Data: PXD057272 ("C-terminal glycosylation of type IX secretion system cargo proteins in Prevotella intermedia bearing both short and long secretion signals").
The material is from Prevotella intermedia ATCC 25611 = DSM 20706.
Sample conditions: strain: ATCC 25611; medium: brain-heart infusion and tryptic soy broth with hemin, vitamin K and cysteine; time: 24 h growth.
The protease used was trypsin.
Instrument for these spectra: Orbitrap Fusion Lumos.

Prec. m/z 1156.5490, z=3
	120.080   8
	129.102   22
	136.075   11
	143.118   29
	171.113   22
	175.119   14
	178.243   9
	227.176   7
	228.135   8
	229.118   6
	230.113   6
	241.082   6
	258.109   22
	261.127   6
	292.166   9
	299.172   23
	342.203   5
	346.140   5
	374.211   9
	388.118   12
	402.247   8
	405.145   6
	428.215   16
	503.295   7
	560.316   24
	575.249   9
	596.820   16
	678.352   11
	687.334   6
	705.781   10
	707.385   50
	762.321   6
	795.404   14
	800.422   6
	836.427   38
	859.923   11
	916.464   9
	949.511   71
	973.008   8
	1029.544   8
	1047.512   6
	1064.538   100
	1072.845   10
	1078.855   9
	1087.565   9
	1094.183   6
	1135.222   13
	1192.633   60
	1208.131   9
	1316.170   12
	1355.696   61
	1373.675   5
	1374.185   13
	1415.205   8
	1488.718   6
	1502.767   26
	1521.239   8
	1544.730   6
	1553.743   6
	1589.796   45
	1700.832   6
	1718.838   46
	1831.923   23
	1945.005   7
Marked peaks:
175.119 y1
402.247 y4
503.295 y5
560.316 y6
707.385 y7
836.427 y8
949.511 y9
1064.538 y10
1192.633 y11
596.820 y11(2+)
1355.696 y12
678.352 y12(2+)
1502.767 y13
1589.796 y14
795.404 y14(2+)
1718.838 y15
859.923 y15(2+)
1831.923 y16
916.464 y16(2+)
1945.005 y17
973.008 y17(2+)
1029.544 y18(2+)
1208.131 y21(2+)
1316.170 y23(2+)
1373.675 y24(2+)
171.113 b2
299.172 b3
428.215 b4
575.249 b5
705.781 b12(2+)
762.321 b13(2+)
1047.512 y10-17
1700.832 y15-18
143.118 a2
1135.222 parent-64(3+)
227.176 int LL
228.135 int VQ
229.118 int DL
230.113 int QE-28
258.109 int QE
292.166 int YK
342.203 int DLL
405.145 int QEM[+15.9949]
120.080 imm(F)
136.075 imm(Y)
1374.185 y24(2+) 13C
Top hit: AVQEM[+15.9949]M[+15.9949]DSENKDLLIESFYKDLEFGTGGLR
Confidence in the match: 99%
Chemical formula: C150H235N37O53S2
Calculated mass: 3466.6272 Da
Precursor mass error: -0.6 ppm
Share of listed intensity explained: 86%
Cleavages seen: 23 of 29
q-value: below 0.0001